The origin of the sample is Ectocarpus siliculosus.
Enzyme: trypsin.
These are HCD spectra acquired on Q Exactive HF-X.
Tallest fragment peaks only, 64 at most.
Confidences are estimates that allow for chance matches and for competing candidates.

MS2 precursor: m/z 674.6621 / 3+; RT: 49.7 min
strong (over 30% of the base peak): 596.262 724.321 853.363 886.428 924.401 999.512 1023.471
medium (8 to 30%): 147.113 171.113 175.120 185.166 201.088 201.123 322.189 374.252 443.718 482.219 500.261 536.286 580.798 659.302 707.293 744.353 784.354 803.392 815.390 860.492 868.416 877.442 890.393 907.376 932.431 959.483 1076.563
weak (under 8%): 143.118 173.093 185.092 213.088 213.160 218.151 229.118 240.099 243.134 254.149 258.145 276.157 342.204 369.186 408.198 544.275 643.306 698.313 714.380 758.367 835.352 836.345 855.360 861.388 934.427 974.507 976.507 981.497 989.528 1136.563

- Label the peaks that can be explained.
  175.120	y1
322.189	y2
482.219	y3
596.262	y4
724.321	y5
853.363	y6
924.401	y7
1023.471	y8
1136.563	y9
643.306	b7
744.353	b8
815.390	b9
408.198	b9^2
886.428	b10
443.718	b10^2
999.512	b11
500.261	b11^2
707.293	y5-NH3
835.352	y6-H2O
836.345	y6-NH3
907.376	y7-NH3
868.416	b10-H2O
981.497	b11-H2O
143.118	int(AV-CO)
171.113	int(AV)
173.093	int(TA)
185.166	int(IV-CO)
201.088	int(AE)
213.160	int(IV)

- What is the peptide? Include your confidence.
    GAVDKGDTAAIVAEQNC[+57.0215]FR	confident

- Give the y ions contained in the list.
  y1, y2, y3, y4, y5, y6, y7, y8 and y9.

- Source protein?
  Imm downregulated 23 (Esi_0085_0010, D7G7Q2), residues 94 to 112.

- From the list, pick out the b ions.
  b7, b8, b9, b10 and b11.

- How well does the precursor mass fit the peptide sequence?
  The theoretical m/z is 674.6618, which gives an error of +0.4 ppm.